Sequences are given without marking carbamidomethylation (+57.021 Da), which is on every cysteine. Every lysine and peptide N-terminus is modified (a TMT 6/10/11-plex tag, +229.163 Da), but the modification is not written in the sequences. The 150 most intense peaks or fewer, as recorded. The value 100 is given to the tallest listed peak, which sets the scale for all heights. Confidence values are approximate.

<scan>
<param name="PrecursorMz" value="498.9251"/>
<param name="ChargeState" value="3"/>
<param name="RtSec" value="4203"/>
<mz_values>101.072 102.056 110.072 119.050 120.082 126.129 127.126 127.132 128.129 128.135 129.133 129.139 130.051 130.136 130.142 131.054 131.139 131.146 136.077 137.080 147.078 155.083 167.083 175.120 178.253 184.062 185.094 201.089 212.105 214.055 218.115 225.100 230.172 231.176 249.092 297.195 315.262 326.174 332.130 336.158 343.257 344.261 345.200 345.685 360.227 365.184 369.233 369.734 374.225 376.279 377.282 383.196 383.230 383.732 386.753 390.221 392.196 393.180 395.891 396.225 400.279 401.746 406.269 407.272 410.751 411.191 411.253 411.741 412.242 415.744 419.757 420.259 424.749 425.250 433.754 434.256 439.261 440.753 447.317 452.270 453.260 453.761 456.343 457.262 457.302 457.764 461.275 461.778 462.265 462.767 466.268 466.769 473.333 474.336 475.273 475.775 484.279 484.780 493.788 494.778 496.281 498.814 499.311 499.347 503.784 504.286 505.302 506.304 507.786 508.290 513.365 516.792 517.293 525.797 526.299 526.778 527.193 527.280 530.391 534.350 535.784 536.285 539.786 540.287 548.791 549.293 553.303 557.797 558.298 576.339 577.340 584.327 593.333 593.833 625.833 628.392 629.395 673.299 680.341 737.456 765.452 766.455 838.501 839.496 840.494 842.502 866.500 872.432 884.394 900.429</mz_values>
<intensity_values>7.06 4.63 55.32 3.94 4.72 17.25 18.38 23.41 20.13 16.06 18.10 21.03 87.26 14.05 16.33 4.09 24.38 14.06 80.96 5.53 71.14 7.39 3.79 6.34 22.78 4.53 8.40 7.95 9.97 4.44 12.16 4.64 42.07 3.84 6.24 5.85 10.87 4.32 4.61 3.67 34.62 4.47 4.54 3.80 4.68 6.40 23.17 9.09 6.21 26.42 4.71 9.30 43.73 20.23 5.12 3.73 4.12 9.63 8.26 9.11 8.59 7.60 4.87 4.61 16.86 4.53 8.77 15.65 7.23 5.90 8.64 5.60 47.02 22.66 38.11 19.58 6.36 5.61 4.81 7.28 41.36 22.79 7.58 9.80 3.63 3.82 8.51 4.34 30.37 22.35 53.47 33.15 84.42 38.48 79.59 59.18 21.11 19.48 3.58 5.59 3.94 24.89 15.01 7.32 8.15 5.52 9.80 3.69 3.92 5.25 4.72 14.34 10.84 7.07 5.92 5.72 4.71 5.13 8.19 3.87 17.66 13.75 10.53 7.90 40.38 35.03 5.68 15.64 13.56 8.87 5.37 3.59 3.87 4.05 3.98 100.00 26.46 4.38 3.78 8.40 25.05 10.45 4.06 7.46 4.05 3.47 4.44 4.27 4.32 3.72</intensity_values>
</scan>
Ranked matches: {"IIGDHTTM[Oxidation]YAQ": "99%"}
Modifications: oxidation on M8; Elemental formula: C62[13C]4H104N15[15N]O21S; Calculated monoisotopic mass: 1493.7387 Da; Precursor error: +9.9 ppm; Explained intensity: 53%; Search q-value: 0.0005; Species: Desulfitobacterium hafniense; Cleavage: one end was not made by the enzyme
Annotation: 147.078 y1 | 218.115 y2 | 343.257 b1 | 456.343 b2 | 513.365 b3 | 628.392 b4 | 765.452 b5 | 383.230 b5 2+ | 866.500 b6 | 433.754 b6 2+ | 484.279 b7 2+ | 557.797 b8 2+ | 201.089 y2-NH3 | 374.225 b5-H2O 2+ | 424.749 b6-H2O 2+ | 475.273 b7-H2O 2+ | 548.791 b8-H2O 2+ | 315.262 a1 | 737.456 a5 | 838.501 a6 | 249.092 internal TM[Oxidation] | 101.072 imm. Q | 110.072 imm. H | 136.077 imm. Y | 230.172 tag ion | 126.129 reporter ion | 127.126 reporter ion | 127.132 reporter ion | 128.129 reporter ion | 128.135 reporter ion | 129.133 reporter ion | 129.139 reporter ion | 130.136 reporter ion | 130.142 reporter ion | 131.139 reporter ion | 131.146 reporter ion | 137.080 imm. Y isotope | 231.176 tag ion isotope | 344.261 b1 isotope | 383.732 b5 2+ isotope | 425.250 b6-H2O 2+ isotope | 434.256 b6 2+ isotope | 475.775 b7-H2O 2+ isotope | 484.780 b7 2+ isotope | 549.293 b8-H2O 2+ isotope | 558.298 b8 2+ isotope | 629.395 b4 isotope | 766.455 b5 isotope

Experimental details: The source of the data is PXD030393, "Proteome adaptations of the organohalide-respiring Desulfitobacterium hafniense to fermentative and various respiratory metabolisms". This one is from Desulfitobacterium hafniense DCB-2. Peptides were generated by digestion with trypsin. Instrument: Orbitrap Fusion Lumos (fragmentation by HCD).